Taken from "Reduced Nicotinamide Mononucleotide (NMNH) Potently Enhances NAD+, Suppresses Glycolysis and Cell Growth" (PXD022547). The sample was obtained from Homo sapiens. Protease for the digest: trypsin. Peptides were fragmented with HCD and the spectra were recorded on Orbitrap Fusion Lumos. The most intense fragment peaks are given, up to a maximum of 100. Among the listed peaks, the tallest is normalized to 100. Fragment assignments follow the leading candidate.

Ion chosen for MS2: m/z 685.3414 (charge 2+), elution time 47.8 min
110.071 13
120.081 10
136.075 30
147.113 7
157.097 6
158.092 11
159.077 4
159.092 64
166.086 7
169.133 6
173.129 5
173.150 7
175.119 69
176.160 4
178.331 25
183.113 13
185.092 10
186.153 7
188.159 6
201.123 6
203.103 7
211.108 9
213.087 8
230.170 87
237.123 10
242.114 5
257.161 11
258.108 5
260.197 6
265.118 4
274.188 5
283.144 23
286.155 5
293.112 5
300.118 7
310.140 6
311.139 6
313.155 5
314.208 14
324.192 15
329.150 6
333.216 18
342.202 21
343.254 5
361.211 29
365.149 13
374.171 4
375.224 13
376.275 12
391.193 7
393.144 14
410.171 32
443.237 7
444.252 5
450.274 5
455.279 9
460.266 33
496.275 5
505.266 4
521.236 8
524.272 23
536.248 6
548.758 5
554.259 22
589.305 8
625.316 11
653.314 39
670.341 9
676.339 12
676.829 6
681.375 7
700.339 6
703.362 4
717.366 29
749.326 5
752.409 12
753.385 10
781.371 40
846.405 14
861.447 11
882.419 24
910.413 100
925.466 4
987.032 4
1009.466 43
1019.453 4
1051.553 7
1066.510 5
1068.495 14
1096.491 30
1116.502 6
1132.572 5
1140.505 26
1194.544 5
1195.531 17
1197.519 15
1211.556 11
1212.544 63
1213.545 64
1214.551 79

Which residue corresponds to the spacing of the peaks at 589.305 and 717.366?
Here the gap is 128.061, a match for glutamine (Q) with its residue mass of 128.059.

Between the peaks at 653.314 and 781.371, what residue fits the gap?
That is a gap of 128.057, so it matches glutamine (Q) (residue mass 128.059).

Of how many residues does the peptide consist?
The peptide has 8 residues.

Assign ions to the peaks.
175.119	y1
274.188	y2
460.266	y3
589.305	y4
717.366	y5
846.405	y6
1009.466	y7
361.211	b1
524.272	b2
653.314	b3
781.371	b4
910.413	b5
1096.491	b6
158.092	y1-NH3
257.161	y2-NH3
443.237	y3-NH3
286.155	y4-H2O 2+
700.339	y5-NH3
333.216	a1
496.275	a2
625.316	a3
882.419	a5
1068.495	a6
676.339	precursor-H2O 2+
676.829	precursor-NH3 2+
258.108	EQ internal
265.118	YE-CO internal
293.112	YE internal
136.075	Imm-Y
159.092	Imm-W
230.170	whole tag

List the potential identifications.
(tmt)-MYEQEWVR
Confidence: firm, 99%

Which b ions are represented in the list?
b1, b2, b3, b4, b5 and b6.